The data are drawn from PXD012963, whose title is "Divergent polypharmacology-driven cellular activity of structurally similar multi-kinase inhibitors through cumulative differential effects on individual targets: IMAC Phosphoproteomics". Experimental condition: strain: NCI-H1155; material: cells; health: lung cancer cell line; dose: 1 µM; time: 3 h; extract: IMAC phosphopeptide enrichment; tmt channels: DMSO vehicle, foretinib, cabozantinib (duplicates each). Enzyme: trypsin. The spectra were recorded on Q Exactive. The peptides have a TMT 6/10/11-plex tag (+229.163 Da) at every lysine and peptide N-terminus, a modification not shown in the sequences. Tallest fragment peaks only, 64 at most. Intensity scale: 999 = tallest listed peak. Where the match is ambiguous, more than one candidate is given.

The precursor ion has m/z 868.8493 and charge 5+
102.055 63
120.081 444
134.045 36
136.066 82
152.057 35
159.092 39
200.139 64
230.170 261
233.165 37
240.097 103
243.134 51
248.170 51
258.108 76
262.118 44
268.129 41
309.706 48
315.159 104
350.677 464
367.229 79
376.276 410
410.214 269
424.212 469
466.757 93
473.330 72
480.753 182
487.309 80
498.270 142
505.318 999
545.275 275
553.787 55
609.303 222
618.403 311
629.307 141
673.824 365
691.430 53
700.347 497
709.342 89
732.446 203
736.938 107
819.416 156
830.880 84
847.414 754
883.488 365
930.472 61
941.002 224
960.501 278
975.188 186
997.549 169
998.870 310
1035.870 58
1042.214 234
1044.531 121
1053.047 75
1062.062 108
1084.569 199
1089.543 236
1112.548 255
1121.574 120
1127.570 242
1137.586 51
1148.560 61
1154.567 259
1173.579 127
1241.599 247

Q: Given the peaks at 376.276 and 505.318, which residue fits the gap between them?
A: Gap: 129.042 | Match: glutamate (E) | Residue mass: 129.043

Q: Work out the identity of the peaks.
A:
ion	m/z
y1	376.276
y2	505.318
y3	618.403
y3++	309.706
y4	732.446
y11++	883.488
y12++	941.002
y13++	997.549
y14++	1062.062
y19+++	975.188
y20+++	998.870
y22+++	1084.569
b1	367.229
b2	498.270
b3	629.307
b3++	315.159
b4	700.347
b4++	350.677
b5	847.414
b5++	424.212
b6	960.501
b6++	480.753
b7	1089.543
b7++	545.275
b8++	609.303
b9++	673.824
b10++	709.342
b12++	830.880
b24+++	1154.567
y2-H2O	487.309
a5	819.416
internal EQ-H2O	240.097
internal IE	243.134
internal EQ	258.108
internal FN	262.118
Imm-E	102.055
Imm-F	120.081
cleaved tag	230.170

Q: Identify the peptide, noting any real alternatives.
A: HMMAFIEQEANEKAEEIDAKAEEEFNIEK, probability 0.99

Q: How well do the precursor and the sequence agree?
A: The mass error is -1.4 ppm, as the calculated m/z is 868.8505.